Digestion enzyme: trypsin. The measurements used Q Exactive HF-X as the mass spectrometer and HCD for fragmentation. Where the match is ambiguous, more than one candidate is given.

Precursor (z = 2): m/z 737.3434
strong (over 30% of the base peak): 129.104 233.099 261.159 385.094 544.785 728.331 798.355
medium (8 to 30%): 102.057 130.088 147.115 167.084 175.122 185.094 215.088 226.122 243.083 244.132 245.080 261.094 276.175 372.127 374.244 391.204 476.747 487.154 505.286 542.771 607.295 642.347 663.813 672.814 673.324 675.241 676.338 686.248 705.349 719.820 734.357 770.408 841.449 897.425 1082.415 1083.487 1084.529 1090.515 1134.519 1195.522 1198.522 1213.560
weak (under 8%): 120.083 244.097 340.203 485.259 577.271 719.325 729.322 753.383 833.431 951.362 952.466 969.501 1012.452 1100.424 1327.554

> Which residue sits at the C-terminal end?
Lysine [K].

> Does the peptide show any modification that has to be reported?
No, there is none to report.

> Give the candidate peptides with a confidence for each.
EMEDQAQHMLNK
Match confidence: 90%

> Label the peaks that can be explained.
147.115 y1, 261.159 y2, 374.244 y3, 505.286 y4, 642.347 y5, 770.408 y6, 841.449 y7, 969.501 y8, 485.259 y8++, 1084.529 y9, 542.771 y9++, 607.295 y10++, 672.814 y11++, 261.094 b2, 1100.424 b9, 1327.554 b11, 129.104 y1-H2O, 130.088 y1-NH3, 244.132 y2-NH3, 753.383 y6-NH3, 476.747 y8-NH3++, 663.813 y11-H2O++, 243.083 b2-H2O, 372.127 b3-H2O, 487.154 b4-H2O, 686.248 b6-H2O, 1082.415 b9-H2O, 102.057 a1, 233.099 a2, 728.331 precursor-H2O++, 244.097 DQ internal, 245.080 ED internal
Looks chimeric with: FKDADVPM(+15.99)TYDR, charge 2, m/z 737.35; its peaks: 175.122 y1, 276.175 b2, 391.204 b3, 577.271 b5, 676.338 b6, 798.355 y6, 897.425 y7, 1012.452 y8, 1083.487 y9, 1198.522 y10